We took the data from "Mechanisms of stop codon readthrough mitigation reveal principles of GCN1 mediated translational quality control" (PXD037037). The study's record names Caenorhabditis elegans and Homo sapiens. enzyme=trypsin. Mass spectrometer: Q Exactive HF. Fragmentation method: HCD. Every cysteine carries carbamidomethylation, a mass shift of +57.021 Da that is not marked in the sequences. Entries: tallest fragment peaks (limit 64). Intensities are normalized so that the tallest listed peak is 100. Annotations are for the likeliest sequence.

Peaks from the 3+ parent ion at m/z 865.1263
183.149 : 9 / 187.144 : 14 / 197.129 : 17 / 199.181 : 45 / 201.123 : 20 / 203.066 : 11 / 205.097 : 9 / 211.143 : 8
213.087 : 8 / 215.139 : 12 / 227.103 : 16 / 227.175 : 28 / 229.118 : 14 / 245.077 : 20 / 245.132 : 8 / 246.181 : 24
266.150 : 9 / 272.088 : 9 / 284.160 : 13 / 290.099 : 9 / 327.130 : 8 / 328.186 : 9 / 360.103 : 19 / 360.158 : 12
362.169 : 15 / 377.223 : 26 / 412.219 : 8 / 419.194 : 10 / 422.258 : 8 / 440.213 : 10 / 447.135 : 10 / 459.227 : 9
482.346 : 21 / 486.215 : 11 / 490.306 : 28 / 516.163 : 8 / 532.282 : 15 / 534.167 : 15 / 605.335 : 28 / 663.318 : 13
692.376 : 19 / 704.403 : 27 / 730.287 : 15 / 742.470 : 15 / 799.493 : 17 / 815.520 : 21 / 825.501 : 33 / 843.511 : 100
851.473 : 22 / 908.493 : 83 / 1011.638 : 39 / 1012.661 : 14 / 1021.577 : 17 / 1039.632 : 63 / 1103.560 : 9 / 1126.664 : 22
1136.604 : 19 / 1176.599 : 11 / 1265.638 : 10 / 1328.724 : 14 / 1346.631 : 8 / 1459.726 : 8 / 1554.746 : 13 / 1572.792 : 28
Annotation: 197.129 -> internal-PV, 199.181 -> a2, 201.123 -> internal-DL-28, 203.066 -> internal-SD, 205.097 -> internal-GF, 227.175 -> b2, 229.118 -> internal-DL, 245.077 -> internal-DE, 245.132 -> internal-LM, 246.181 -> y2, 266.150 -> internal-PVS-18, 272.088 -> internal-SSD-18, 284.160 -> internal-PVS, 290.099 -> internal-SSD, 328.186 -> internal-VDL, 360.103 -> internal-DED, 360.158 -> internal-DLM, 362.169 -> internal-PYT, 377.223 -> y3, 419.194 -> internal-GFVD, 422.258 -> b7(2+), 447.135 -> internal-SDED, 459.227 -> internal-PYTP, 482.346 -> b4, 490.306 -> y4, 605.335 -> y5, 704.403 -> y6, 815.520 -> a7, 825.501 -> b7-18, 843.511 -> b7, 851.473 -> y7, 908.493 -> y8, 1011.638 -> a9, 1021.577 -> y9, 1039.632 -> b9, 1126.664 -> b10, 1136.604 -> y10, 1265.638 -> y11, 1328.724 -> b12, 1554.746 -> y14, 1572.792 -> b14
Assignment: IIVRPYTPVSSDEDLGFVDLMVK (firm)
Matched intensity: 78% | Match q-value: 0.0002 | From protein: NADH-cytochrome b5 reductase (hpo-19, O16521) | Neutral mass: 2592.357 Da | Order not shown by the fragments: V3-R4, P5-T7, P8-V9, S11-D12, V22-K23